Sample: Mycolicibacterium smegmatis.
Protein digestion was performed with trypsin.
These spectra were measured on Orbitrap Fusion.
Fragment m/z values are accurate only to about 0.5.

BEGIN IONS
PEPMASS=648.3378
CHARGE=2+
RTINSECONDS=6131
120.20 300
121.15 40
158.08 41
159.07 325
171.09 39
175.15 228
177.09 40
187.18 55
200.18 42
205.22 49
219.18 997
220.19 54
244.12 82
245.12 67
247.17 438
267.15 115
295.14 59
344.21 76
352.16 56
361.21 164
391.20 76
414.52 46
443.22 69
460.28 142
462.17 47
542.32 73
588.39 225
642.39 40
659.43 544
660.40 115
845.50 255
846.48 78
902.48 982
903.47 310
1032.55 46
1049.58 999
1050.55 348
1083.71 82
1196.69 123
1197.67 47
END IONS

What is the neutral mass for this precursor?
The expression (m/z − 1.00728) × 2 evaluates to 1294.661 Da.

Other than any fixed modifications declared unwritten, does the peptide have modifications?
The answer is no.

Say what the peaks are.
120.20: immonium F, 158.08: y1-NH3, 159.07: immonium W, 175.15: y1, 219.18: a2, 247.17: b2, 344.21: y2-NH3, 361.21: y2, 460.28: y3, 588.39: y4, 642.39: y5-NH3, 659.43: y5, 660.40: y5 13C, 845.50: y6, 846.48: y6 13C, 902.48: y7, 903.47: y7 13C, 1032.55: y8-NH3, 1049.58: y8, 1050.55: y8 13C, 1196.69: y9, 1197.67: y9 13C

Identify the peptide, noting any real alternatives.
1. VFFGWAQVWR: 99%

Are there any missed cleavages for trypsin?
No, none.

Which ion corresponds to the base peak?
m/z 1049.58 is labelled y8, which refers to the last 8 residues (FGWAQVWR), charge 1+.

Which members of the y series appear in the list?
y1, y2, y3, y4, y5, y6, y7, y8 and y9.